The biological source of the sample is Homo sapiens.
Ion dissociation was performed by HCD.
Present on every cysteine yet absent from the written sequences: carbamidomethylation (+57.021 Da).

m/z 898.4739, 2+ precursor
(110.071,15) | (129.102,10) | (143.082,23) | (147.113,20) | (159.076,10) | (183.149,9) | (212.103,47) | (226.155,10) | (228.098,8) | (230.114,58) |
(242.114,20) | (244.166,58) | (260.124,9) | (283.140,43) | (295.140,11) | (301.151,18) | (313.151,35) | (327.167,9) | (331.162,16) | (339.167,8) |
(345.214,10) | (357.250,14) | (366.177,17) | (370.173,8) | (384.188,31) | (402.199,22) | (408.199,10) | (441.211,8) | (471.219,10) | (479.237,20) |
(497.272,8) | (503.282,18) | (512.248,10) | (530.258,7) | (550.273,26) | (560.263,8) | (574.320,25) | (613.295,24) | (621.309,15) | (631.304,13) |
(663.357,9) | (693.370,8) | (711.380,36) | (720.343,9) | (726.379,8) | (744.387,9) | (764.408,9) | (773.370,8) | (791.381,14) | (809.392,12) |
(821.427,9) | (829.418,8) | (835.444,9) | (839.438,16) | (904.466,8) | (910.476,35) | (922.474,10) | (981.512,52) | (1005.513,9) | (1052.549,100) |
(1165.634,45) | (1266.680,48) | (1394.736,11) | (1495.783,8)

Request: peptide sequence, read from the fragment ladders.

Precursor (2+) at m/z 898.4739: neutral mass 1794.933 Da.

Series: y; read from: C-terminus; start: water plus a proton (19.018):
y1 147.113: +128.095 = K
y2 244.166: +97.053 = P
y3 345.214: +101.048 = T
y5 503.282: +158.068 = a mass that would fit A + S, or G + T
y6 574.320: +71.038 = A
y7 711.380: +137.060 = H
y8 839.438: +128.058 = Q
y9 910.476: +71.038 = A
y10 981.512: +71.036 = A
y11 1052.549: +71.037 = A
y12 1165.634: +113.085 = L/I
y13 1266.680: +101.046 = T
y14 1394.736: +128.056 = Q
y15 1495.783: +101.047 = T
Gap from the last y ion to MH+: 300.16 = an open gap

b ladder from the N-terminus, baseline proton = 1.007:
b2 143.082: +142.075 = perhaps A + A
b3 230.114: +87.032 = S
b4 301.151: +71.037 = A
b5 402.199: +101.048 = T
b6 530.258: +128.059 = Q
b7 631.304: +101.046 = T
b8 744.387: +113.083 = L/I

Reading, N- to C-terminus: <gap 142.075>SATQTLAAAQHA<gap 158.068>TPK (unresolved stretches are given as masses). L is written for L/I.

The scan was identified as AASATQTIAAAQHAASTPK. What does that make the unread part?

The gap of 142.075 is AA, calculated 142.074.
The gap of 158.068 is AS, calculated 158.069.
The whole peptide comes to 1794.922 Da, against 1794.933 measured.

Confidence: very high, 99%
Peak assignments:
* 1052.549 = y11
* 230.114 = b3
* 244.166 = y2
* 981.512 = y10
* 1266.680 = y13
* 212.103 = b3-H2O
* 1165.634 = y12
* 283.140 = b4-H2O
* 711.380 = y7
* 910.476 = y9
* 313.151 = internal-TQT-H2O
* 384.188 = b5-H2O
* 574.320 = y6
* 613.295 = b7-H2O
* 143.082 = b2
* 402.199 = b5
* 242.114 = internal-SAT-H2O
* 147.113 = y1
* 301.151 = b4
* 503.282 = y5
* 839.438 = y8
* 331.162 = internal-TQT
* 110.071 = imm. H
* 631.304 = b7
* 1394.736 = y14
* 512.248 = b6-H2O
* 226.155 = y2-H2O
* 408.199 = internal-AAQH
* 129.102 = y1-H2O
* 159.076 = internal-AS
* 345.214 = y3
* 260.124 = internal-SAT
* 821.427 = y8-H2O
* 744.387 = b8
* 1495.783 = y15
* 693.370 = y7-H2O
* 530.258 = b6